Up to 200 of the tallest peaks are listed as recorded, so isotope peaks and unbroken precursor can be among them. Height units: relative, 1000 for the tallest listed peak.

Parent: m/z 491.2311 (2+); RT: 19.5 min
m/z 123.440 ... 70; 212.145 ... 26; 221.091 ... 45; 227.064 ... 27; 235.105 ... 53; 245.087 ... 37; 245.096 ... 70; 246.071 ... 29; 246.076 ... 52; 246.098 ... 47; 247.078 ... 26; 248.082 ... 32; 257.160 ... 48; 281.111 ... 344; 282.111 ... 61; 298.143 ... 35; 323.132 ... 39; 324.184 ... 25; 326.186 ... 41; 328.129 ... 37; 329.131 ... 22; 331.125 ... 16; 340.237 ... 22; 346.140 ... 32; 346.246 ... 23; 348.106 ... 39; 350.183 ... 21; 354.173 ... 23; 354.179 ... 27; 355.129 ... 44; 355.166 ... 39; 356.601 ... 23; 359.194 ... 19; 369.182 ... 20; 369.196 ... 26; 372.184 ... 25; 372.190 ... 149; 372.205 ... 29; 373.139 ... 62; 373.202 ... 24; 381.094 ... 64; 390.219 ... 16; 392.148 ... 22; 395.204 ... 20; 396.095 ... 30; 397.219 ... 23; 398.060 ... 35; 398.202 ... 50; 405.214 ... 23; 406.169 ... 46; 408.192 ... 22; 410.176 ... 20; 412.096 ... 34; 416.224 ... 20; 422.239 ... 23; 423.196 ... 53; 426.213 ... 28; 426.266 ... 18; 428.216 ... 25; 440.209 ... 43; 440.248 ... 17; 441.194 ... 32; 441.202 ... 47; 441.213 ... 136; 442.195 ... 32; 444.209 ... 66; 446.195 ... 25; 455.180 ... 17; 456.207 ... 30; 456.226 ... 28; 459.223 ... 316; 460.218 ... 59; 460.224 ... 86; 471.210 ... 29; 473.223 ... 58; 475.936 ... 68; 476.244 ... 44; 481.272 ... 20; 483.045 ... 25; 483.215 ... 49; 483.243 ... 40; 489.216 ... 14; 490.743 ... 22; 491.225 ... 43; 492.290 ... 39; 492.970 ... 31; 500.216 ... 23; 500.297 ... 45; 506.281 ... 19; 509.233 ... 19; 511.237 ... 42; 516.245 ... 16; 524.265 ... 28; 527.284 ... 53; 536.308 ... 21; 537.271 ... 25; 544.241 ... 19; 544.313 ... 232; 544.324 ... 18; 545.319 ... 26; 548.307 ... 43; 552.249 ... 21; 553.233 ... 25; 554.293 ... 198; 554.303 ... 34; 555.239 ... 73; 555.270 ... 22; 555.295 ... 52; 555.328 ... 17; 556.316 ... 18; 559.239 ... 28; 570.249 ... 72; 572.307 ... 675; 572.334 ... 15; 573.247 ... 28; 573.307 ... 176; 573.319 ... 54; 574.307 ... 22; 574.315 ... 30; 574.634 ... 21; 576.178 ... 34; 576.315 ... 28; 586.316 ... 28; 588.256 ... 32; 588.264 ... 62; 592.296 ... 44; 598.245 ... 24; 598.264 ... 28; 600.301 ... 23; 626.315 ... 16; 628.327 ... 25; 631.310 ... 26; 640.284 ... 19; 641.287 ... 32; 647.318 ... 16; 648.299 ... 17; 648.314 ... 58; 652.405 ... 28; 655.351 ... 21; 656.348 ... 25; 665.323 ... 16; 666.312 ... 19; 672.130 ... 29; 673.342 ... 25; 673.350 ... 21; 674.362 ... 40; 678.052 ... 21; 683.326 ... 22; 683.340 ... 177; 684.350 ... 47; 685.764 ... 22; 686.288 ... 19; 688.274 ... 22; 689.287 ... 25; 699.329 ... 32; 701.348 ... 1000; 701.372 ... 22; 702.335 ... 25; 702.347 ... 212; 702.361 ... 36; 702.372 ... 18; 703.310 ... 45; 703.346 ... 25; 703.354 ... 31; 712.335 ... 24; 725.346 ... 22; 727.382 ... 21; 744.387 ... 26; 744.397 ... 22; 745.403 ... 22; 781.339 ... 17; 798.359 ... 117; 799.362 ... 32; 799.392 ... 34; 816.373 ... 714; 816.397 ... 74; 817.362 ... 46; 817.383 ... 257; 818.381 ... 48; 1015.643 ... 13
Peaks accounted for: y2+ +DF (281.111), b3+ +KGA (257.160), b4+ +D (372.190), b5+ +S (459.223), b6+ +L (572.307), b7+ +E (701.348), b8+ +D (816.373), y3-H2O+ (392.148), b4-H2O+ (354.179), b4-NH3+ (355.166), b5-H2O+ (441.213), b5-NH3+ (442.195), b6-H2O+ (554.293), b6-NH3+ (555.270), b7-H2O+ (683.340), b8-H2O+ (798.359), a6+ (544.313), a7+ (673.350), GADS internal (331.125), b5+ isotope (460.224), a6+ isotope (545.319), b6+ isotope (573.307), b6+ 2nd isotope (574.307), b6+ 2nd isotope (574.315), b7-H2O+ isotope (684.350), b7+ isotope (702.347), b8-H2O+ isotope (799.362), b8+ isotope (817.383), b8+ 2nd isotope (818.381)
Call: KGADSLEDF (confidence 0.90) / QDKSIEDF (confidence 0.10)
The fragments do not clearly separate these candidates.
PTMs: none; Theoretical neutral mass: 980.4451 Da; Precursor error: +2.6 ppm; Explained intensity: 52%; Backbone bonds with an ion: 6 of 8; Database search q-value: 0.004

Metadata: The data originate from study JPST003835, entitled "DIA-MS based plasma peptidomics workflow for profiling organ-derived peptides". The sample under study is from Mus musculus. Peptides analyzed as is, no protease digest. Recorded on timsTOF HT.